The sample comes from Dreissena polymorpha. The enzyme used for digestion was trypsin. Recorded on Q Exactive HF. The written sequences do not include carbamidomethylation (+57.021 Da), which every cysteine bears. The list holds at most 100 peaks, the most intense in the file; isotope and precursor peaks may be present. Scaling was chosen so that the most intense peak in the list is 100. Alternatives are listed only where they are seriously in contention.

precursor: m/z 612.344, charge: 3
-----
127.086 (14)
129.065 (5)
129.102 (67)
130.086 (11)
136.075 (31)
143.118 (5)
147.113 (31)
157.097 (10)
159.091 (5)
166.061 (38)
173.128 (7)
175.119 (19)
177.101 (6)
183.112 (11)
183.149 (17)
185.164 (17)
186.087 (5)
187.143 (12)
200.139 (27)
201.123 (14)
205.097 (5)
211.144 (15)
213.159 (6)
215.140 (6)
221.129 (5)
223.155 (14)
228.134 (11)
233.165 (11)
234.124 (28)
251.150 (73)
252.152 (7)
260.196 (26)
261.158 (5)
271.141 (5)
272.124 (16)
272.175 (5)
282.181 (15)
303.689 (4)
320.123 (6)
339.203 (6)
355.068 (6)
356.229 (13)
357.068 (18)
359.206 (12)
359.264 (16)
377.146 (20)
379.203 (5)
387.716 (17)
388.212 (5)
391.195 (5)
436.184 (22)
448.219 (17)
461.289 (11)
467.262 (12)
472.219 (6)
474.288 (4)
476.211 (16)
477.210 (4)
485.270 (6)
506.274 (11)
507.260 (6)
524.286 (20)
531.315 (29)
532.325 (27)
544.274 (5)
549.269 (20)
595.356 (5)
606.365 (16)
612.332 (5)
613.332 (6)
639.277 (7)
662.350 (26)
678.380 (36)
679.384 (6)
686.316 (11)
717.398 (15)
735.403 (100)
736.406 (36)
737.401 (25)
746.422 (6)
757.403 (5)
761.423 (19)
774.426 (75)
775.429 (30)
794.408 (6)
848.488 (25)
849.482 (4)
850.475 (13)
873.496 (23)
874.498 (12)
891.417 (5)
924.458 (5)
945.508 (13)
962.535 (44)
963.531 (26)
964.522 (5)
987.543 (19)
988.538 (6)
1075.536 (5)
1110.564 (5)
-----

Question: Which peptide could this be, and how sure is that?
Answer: IHPLAGQGVNLGFGDVIK (very high)

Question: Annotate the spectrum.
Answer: 147.11 y1+, 260.20 y2+, 359.26 y3+, 474.29 y4+, 531.32 y5+, 678.38 y6+, 735.40 y7+, 848.49 y8+, 962.54 y9+, 251.15 b2+, 461.29 b4+, 532.33 b5+, 717.40 b7+, 359.21 b7++, 774.43 b8+, 387.72 b8++, 873.50 b9+, 987.54 b10+, 129.10 y1-H2O+, 130.09 y1-NH3+, 945.51 y9-NH3+, 757.40 b8-NH3+, 379.20 b8-NH3++, 485.27 b10-H2O++, 223.16 a2+, 157.10 internal GV, 177.10 internal GF-CO, 183.15 internal PL-CO, 185.16 internal VI-CO, 186.09 internal GQ, 200.14 internal NL-CO, 205.10 internal GF, 211.14 internal PL, 213.16 internal VI, 228.13 internal NL, 271.14 internal GVN, 272.12 internal GDV, 282.18 internal PLA, 320.12 internal FGD, 339.20 internal PLAG, 377.15 internal GFGD, 467.26 internal PLAGQ, 524.29 internal PLAGQG, 252.15 b2+ M+1, 679.38 y6+ M+1, 736.41 y7+ M+1, 775.43 b8+ M+1, 874.50 b9+ M+1, 963.53 y9+ M+1, 988.54 b10+ M+1
Apparently also in the isolation window: GAKVEYQDALVLLCEK [z=3] - 129.07 b2+, 356.23 b4+, 436.18 y3+, 549.27 y4+, 662.35 y5+, 761.42 y6+, 891.42 b8+, 1075.54 b10+